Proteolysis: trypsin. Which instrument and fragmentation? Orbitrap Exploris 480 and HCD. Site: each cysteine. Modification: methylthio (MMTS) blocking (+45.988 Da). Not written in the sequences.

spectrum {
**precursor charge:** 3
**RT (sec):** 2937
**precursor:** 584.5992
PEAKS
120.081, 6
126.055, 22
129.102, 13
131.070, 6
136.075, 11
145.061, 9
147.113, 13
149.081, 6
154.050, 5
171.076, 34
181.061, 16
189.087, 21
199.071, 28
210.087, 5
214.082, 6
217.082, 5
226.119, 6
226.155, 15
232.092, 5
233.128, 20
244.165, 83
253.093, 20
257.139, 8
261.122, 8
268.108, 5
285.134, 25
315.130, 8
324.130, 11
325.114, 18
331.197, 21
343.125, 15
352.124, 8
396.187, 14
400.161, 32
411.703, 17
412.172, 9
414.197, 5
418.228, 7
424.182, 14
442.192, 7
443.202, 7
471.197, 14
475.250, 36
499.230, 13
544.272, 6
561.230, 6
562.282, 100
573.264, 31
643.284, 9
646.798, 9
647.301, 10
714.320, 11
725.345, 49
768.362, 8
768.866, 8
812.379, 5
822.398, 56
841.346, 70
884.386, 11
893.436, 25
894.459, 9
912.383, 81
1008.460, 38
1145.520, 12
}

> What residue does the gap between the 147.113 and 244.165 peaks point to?
The difference is 97.052, which corresponds to proline (P), residue mass 97.053.

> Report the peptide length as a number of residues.
Residues: 17.

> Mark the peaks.
147.11 (y(1)), 244.17 (y(2)), 331.20 (y(3)), 418.23 (y(4)), 475.25 (y(5)), 562.28 (y(6)), 725.35 (y(7)), 822.40 (y(8)), 411.70 (y(8)++), 893.44 (y(9)), 1008.46 (y(10)), 1145.52 (y(11)), 573.26 (y(11)++), 646.80 (y(12)++), 768.36 (y(15)++), 217.08 (b(2)), 129.10 (y(1)-H2O), 226.16 (y(2)-H2O), 544.27 (y(6)-H2O), 199.07 (b(2)-H2O), 343.13 (b(4)-H2O), 442.19 (b(5)-H2O), 841.35 (b(8)-H2O), 912.38 (b(9)-H2O), 189.09 (a(2)), 145.06 (int(SG)), 214.08 (int(SGS-H2O)), 232.09 (int(SGS)), 233.13 (int(PY-CO)), 253.09 (int(HD)), 257.14 (int(FH-CO)), 261.12 (int(PY)), 285.13 (int(FH)), 324.13 (int(HDA)), 400.16 (int(FHD)), 471.20 (int(FHDA)), 499.23 (int(VFHD)), 120.08 (imm F), 136.08 (imm Y), 647.30 (y(12)++ isotope), 768.87 (y(15)++ isotope)

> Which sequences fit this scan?
ESGSVFHDAPYSGSSPK - almost certain

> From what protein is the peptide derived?
S-acyltransferase (AXG93_2139s1350, A0A176WMR1), residues 825 to 841; it is shared, with other genes numbering 1.

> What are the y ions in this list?
y1, y2, y3, y4, y5, y6, y7, y8, y9, y10, y11, y12 and y15.

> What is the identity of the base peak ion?
At m/z 562.282 the ion is y(6), which denotes the last 6 residues (SGSSPK), charge 1+.

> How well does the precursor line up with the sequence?
The m/z calculates to 584.6006, so the error is -2.3 ppm.